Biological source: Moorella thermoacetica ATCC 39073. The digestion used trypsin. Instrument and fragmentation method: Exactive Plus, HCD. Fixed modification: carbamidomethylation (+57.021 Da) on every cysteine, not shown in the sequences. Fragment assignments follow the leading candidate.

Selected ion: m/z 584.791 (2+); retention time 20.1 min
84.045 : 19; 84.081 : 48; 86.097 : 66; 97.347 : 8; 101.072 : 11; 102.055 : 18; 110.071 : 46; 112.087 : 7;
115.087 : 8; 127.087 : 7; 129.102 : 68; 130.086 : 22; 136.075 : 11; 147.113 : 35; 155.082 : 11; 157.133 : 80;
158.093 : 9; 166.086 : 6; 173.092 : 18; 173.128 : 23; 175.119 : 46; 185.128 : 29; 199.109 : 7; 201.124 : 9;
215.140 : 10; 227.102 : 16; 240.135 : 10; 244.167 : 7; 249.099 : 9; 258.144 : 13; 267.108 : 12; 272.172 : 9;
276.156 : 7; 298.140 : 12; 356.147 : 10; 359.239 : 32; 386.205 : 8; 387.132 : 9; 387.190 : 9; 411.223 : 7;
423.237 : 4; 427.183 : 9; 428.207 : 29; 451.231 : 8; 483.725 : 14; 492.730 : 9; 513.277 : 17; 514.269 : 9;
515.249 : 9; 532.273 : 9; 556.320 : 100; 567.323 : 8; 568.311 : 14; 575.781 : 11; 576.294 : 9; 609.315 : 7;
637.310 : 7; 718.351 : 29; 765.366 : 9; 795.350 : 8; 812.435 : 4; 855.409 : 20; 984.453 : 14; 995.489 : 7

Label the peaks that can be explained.
y1 +K	147.113
y2 +E	276.156
y4 +QQ	532.273
y5 +W	718.351
y6 +H	855.409
y6^2	428.207
y7 +E	984.453
y7^2	492.730
b2 +AI	185.128
b4 +EH	451.231
b5 +W	637.310
b6 +Q	765.366
y1-H2O	129.102
y1-NH3	130.086
y2-H2O	258.144
y3-H2O	386.205
y3-NH3	387.190
y4-NH3	515.249
y7-H2O^2	483.725
a2	157.133
a4	423.237
a5	609.315
p-H2O^2	575.781
int(EH-H2O)	249.099
int(EH)	267.108
imm(E-H2O)	84.045
imm(K-NH3)	84.081
imm(L/I)	86.097
imm(Q)	101.072
imm(E)	102.055
imm(H)	110.071

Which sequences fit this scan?
- AIEHWQQEK [near certain]

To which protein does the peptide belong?
4Fe-4S ferredoxin, iron-sulfur binding protein (Moth_1194, Q2RJ81), residues 647 to 655 (not unique: other genes encoding it, 2).